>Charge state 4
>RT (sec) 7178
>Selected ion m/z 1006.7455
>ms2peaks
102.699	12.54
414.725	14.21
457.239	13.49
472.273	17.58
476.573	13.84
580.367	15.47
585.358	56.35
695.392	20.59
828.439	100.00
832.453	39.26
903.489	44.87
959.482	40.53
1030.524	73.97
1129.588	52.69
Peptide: [TMT6plex]-NQLQDMAVSTGGTVFGDEAMGLALEDIQAHDFGK[TMT6plex] - 0.90
Mass error: -5.7 ppm; Protein: 60 kDa heat shock protein, mitochondrial (hspd1, Q803B0); Order not shown by the fragments: N1-Q2, Q4-D5, S9-Q28, F32-K34
Marked peaks:
* 472.27 = b2
* 580.37 = y3
* 585.36 = b3
* 695.39 = y4
* 828.44 = b5
* 832.45 = y5
* 903.49 = y6
* 959.48 = b6
* 1030.52 = b7
* 1129.59 = b8

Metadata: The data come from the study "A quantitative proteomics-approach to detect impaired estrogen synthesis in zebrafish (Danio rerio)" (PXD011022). Species of origin: Danio rerio. Recorded for this sample: material: liver; time: 21 days exposure. The protein sample was treated with trypsin for digestion. Mass spectrometer used: Q Exactive.